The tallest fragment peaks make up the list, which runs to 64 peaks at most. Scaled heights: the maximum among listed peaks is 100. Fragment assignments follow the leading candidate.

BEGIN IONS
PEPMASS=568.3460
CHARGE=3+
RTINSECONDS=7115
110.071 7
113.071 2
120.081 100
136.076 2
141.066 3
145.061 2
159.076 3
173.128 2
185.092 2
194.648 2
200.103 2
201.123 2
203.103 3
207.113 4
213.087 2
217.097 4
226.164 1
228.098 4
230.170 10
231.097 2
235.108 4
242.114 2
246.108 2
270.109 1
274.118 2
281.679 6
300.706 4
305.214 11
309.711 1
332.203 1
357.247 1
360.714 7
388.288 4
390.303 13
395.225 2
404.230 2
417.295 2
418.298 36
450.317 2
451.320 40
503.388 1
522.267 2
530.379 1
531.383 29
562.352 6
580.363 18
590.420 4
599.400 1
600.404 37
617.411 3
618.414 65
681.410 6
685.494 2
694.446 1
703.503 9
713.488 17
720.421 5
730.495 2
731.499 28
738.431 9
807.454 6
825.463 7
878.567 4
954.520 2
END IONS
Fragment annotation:
y1 +K(+304.21) 451.32
y1^2 226.16
y2 +E 580.36
y3 +T 681.41
y4 +G 738.43
y5 +S 825.46
b1 +(+304.21)-I 418.30
b2 +I 531.38
b3 +S 618.41
b4 +I 731.50
b5 +F 878.57
y2-H2O 562.35
y2-H2O^2 281.68
y3-H2O^2 332.20
y4-H2O 720.42
y4-H2O^2 360.71
y5-H2O 807.45
y5-H2O^2 404.23
y6-H2O 954.52
b3-H2O 600.40
b4-H2O 713.49
a1 390.30
a2 503.39
a3 590.42
a4 703.50
internal-GT-H2O 141.07
internal-SG 145.06
internal-GT 159.08
internal-IS-CO 173.13
internal-IS 201.12
internal-TE-CO 203.10
internal-FS-CO 207.11
internal-TE-H2O 213.09
internal-FS-H2O 217.10
internal-SGT-H2O 228.10
internal-TE 231.10
internal-FS 235.11
internal-SGT 246.11
immonium F 120.08
intact tag 305.21
First choice: (+304.21)-IISIFSGTEK(+304.21)
Match confidence: firm, 99%
Alternatives: none in contention
Mass error: -0.0 ppm
Bonds covered: 9 of 9
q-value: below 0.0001
Protein match: Serine/threonine-protein kinase PAK 2 (PAK2, Q13177)
Location: 53-62
Observed mass: 1702.016 Da
Order not fixed by the main ion series: none

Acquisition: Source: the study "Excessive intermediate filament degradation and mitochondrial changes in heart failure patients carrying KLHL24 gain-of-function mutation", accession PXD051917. Taxon: Homo sapiens. Digest: trypsin. Instrument used: Orbitrap Exploris 480. Fragmentation used: HCD.